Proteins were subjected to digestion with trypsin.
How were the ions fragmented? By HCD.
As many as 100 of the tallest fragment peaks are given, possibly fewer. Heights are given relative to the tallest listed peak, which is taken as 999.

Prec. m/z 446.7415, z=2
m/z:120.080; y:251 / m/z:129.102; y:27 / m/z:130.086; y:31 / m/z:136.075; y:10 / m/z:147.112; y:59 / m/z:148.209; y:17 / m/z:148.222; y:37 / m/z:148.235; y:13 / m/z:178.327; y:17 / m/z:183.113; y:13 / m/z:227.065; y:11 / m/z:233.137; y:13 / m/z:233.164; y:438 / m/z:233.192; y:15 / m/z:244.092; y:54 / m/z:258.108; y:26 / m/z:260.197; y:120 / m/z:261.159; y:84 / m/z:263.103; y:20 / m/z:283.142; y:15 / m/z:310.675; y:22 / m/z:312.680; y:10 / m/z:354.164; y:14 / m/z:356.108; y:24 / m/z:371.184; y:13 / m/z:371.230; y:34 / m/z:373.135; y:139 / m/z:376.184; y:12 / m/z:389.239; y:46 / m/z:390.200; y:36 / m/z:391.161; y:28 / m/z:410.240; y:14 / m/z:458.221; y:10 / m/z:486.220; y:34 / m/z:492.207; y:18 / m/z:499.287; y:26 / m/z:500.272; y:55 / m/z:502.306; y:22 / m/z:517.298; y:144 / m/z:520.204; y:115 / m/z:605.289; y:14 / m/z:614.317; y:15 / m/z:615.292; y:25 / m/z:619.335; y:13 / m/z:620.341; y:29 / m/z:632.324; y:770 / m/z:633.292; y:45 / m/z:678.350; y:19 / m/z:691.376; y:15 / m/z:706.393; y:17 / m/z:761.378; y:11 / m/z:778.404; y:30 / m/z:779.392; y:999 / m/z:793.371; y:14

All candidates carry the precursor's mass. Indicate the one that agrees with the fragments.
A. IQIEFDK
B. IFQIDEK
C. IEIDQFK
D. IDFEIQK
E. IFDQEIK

E fits best. The b and y ion matches total 3 for A, 6 for B, 3 for C, 5 for D and 10 for E.

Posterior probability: 99%
Fragment annotation: y1 +K at 147.112 | y2 +I at 260.197 | y3 +E at 389.239 | y4 +Q at 517.298 | y5 +D at 632.324 | y6 +F at 779.392 | y6++ at 390.200 | b2 +IF at 261.159 | b3 +D at 376.184 | b5 +QE at 633.292 | y1-H2O at 129.102 | y1-NH3 at 130.086 | y3-H2O at 371.230 | y4-H2O at 499.287 | y4-NH3 at 500.272 | y5-H2O at 614.317 | y5-NH3 at 615.292 | y6-H2O at 761.378 | a2 at 233.164 | a5 at 605.289 | DQ internal at 244.092 | QE internal at 258.108 | FD internal at 263.103 | DQE internal at 373.135 | FDQ internal at 391.161 | DQEI internal at 486.220 | FDQE internal at 520.204 | F immonium at 120.080